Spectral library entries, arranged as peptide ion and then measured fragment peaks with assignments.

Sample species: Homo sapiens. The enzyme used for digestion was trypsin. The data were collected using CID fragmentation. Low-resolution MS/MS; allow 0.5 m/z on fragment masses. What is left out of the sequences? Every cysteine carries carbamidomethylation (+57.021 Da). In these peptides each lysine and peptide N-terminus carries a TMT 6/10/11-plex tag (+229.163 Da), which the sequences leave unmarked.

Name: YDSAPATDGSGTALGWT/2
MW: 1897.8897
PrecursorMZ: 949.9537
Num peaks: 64
306.22 27 y2
345.17 76 y3-H2O
363.18 39 y3
393.19 26 b1
458.24 32 y4-H2O
476.24 88 y4
508.28 48 b2
529.23 26 y5-H2O
547.22 47 y5
595.23 71 b3
638.29 32 a4
648.25 35
665.25 23
666.20 934 b4
667.33 164 b4 M+1
694.35 31
703.34 260
705.18 53 y7
712.28 73
730.45 47
759.92 166
768.95 257
788.44 134
797.45 483
831.32 40 y9-H2O
834.31 251 b6
835.42 35 b6 M+1
845.33 41
849.24 66 y9
867.49 94
871.33 59
872.50 45
876.52 169
881.63 387
890.47 999
891.86 29
918.90 31
922.84 31
928.38 108
932.03 228
935.38 126 b7
940.90 178 parent-H2O 2+
964.37 25 y10
1050.56 185 b8
1065.48 106 y11
1086.64 40
1096.37 25
1107.43 39 b9
1114.36 162
1115.47 41
1194.63 132 b10
1215.45 61 y13-H2O
1233.49 429 y13
1234.54 112 y13 M+1
1251.52 41 b11
1304.64 23 y14
1352.59 124 b12
1353.56 42 b12 M+1
1423.69 195 b13
1424.76 68 b13 M+1
1536.86 280 b14
1537.86 114 b14 M+1
1593.83 191 b15
1594.81 59 b15 M+1
Match confidence: 0.99

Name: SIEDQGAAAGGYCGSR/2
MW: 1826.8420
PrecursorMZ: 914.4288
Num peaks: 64
317.26 63 b1
376.15 40
402.30 66 a2
412.43 59
430.24 86 b2
479.31 46 y4
531.19 40 a3
559.19 172 b3
577.22 52
652.85 33
670.36 38
673.39 40
674.23 999 b4
675.23 91 b4 M+1
695.95 35
699.51 35
718.21 31
719.30 33
739.03 60
756.13 159 y7
799.25 38
802.34 96 b5
807.11 33
812.89 46
827.19 144 y8
850.28 43
859.35 127 b6
860.32 35 b6 M+1
868.72 49
870.28 39
881.32 128 y9-NH3
882.38 37 y9-NH3 M+1
891.80 56
896.38 463
897.45 114
898.44 106
899.47 31
902.50 67 a7
905.57 276 parent-H2O 2+
930.29 140 b7
931.46 33 b7 M+1
969.21 55 y10
1001.44 175 b8
1026.36 163 y11
1072.36 129 b9
1129.52 47 b10
1136.38 73 y12-H2O
1137.33 200 y12-NH3
1138.00 47
1138.61 33
1154.62 846 y12
1186.47 48 b11
1216.06 37
1269.48 168 y13
1270.82 45
1349.73 52 b12
1398.62 129 y14
1511.74 85 y15
1598.73 37
1669.71 56
1670.85 117
1671.94 49
1672.71 94
1673.85 50
Match confidence: 0.99